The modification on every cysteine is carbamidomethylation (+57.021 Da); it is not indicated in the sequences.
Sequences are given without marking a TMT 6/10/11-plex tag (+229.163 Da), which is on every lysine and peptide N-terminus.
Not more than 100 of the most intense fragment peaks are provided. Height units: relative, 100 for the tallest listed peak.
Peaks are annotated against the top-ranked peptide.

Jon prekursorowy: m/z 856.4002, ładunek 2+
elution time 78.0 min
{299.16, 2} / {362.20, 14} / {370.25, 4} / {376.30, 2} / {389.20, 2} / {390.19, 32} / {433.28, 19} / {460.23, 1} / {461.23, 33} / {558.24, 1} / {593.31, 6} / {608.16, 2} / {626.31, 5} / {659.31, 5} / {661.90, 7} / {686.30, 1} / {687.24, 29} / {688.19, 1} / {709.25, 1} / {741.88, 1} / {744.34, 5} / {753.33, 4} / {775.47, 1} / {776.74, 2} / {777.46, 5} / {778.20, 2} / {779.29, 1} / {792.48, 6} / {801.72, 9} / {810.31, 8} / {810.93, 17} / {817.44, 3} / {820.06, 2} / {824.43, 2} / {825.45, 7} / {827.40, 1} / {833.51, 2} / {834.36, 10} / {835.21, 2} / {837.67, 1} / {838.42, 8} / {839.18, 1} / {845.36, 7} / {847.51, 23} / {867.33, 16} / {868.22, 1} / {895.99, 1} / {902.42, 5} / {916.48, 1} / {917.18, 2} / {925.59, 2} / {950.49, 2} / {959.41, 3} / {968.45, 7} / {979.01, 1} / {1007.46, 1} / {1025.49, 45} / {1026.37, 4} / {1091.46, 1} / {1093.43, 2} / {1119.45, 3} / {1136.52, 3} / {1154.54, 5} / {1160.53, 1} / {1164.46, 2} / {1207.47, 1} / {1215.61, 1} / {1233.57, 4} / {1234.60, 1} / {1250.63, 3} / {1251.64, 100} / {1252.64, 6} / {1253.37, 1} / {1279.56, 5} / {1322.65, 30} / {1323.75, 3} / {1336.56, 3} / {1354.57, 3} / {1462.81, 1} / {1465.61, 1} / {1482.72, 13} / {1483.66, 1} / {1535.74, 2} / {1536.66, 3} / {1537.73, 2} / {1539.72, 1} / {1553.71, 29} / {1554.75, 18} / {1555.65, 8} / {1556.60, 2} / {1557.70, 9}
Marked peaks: 362.20 (a1), 376.30 (y1), 390.19 (b1), 433.28 (y2 or a2), 461.23 (b2), 593.31 (y3), 626.31 (y10++), 659.31 (a4), 661.90 (y11++), 687.24 (b4), 688.19 (b4 iso1), 744.34 (b5), 753.33 (y4), 792.48 (y5-H2O), 810.31 (y5), 817.44 (a6), 845.36 (b6), 847.51 (p-H2O++), 867.33 (y6), 868.22 (y6 iso1), 902.42 (b7), 959.41 (b8), 968.45 (y7), 1025.49 (y8), 1026.37 (y8 iso1), 1119.45 (b9), 1136.52 (y9-H2O), 1154.54 (y9), 1233.57 (y10-H2O), 1251.64 (y10), 1252.64 (y10 iso1), 1279.56 (b10), 1322.65 (y11), 1323.75 (y11 iso1), 1336.56 (b11)
Shortlist:
- CAPEGTGGCCGK	0.99
Chemical formula: C62[13C]8H116N18[15N]2O23S3
Error: -2.0 ppm
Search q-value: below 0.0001
Source protein: Arsenite methyltransferase (As3mt, Q8VHT6)
Order not fixed by the main ion series: none

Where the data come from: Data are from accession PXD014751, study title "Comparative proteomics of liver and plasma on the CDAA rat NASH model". The sample was prepared from Rattus norvegicus. Experimental condition: strain: Han Wistar (RjHan:WI); time: 12 weeks on diet; diet: CDAA and CSAA animals mixed in one TMT plex. Protein cleavage by trypsin. Note that the data were acquired on Orbitrap Fusion Lumos with CID fragmentation. MS2 resolution: low (0.5 m/z tolerance).